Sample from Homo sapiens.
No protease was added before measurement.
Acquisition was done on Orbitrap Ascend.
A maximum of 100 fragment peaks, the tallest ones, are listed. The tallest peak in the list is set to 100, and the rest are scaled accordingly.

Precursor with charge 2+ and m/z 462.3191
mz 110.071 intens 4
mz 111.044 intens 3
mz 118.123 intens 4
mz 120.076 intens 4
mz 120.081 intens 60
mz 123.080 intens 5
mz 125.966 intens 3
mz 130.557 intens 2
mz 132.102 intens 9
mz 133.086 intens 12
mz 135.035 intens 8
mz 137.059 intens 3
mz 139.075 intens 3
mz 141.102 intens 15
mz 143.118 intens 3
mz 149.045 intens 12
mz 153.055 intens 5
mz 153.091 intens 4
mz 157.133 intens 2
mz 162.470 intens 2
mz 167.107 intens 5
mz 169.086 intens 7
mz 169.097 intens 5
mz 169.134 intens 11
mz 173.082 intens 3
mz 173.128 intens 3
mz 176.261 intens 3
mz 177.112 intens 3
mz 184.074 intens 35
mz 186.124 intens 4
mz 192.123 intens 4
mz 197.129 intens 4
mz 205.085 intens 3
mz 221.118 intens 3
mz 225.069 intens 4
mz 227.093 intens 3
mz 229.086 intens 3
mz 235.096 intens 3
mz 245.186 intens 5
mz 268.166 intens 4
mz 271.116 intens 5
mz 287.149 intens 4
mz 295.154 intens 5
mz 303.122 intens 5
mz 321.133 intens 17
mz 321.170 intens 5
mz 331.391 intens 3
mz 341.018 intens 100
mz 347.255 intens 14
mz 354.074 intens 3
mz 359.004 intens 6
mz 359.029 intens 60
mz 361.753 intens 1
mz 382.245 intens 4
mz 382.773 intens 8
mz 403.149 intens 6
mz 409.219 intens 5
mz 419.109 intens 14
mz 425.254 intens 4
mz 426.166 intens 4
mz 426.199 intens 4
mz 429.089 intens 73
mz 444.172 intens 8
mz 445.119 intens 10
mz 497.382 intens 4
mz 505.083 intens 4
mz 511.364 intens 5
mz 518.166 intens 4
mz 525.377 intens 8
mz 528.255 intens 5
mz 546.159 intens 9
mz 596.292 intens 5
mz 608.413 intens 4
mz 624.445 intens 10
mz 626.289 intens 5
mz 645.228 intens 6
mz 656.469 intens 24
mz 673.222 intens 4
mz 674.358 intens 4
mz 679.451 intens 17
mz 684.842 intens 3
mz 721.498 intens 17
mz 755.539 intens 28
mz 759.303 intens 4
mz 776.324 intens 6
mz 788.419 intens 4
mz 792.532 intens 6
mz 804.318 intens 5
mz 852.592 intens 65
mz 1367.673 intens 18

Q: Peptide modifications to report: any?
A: No modification to report.

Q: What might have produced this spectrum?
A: APVGKLLLL (prob. 0.99)

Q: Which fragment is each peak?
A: y8 852.592; y7 755.539; y6 656.469; b7 679.451; a2 141.102; y1 132.102; b8 792.532; b2 169.097; y2 245.186; b3 268.166

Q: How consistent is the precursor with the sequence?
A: The calculated m/z is 462.3180, so the error is +2.3 ppm.

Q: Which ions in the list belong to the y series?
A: y1, y2, y6, y7 and y8.

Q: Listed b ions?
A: b2, b3, b7 and b8.